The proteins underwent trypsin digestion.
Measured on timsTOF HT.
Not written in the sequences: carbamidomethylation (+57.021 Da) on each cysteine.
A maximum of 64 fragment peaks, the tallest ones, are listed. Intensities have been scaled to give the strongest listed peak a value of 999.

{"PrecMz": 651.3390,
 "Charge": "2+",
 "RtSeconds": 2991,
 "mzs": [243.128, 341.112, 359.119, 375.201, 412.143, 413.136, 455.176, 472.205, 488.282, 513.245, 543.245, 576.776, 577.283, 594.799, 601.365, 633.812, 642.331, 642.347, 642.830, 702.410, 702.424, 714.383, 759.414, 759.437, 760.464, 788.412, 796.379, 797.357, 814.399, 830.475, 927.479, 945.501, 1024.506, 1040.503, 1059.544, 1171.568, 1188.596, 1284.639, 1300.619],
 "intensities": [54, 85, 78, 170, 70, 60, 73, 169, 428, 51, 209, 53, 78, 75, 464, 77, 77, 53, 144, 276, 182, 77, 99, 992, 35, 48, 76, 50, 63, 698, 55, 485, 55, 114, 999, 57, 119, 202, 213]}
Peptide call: LENDAGTLIAER
Confidence in the match: secure
PTMs: none
Chemical formula: C54H92N16O21
Monoisotopic mass: 1300.6623 Da
Precursor mass error: +0.9 ppm
Bonds covered: 9 of 11
Order not fixed by the main ion series: A10-R12
Assignments:
375.201	y3
488.282	y4
601.365	y5
702.410	y6
759.437	y7
830.475	y8
945.501	y9
1059.544	y10
1188.596	y11
594.799	y11++
472.205	b4
543.245	b5
814.399	b8
927.479	b9
1171.568	y11-NH3
455.176	b4-NH3
796.379	b8-H2O
797.357	b8-NH3
642.331	precursor-H2O++
642.830	precursor-NH3++
341.112	internal-END-H2O
359.119	internal-END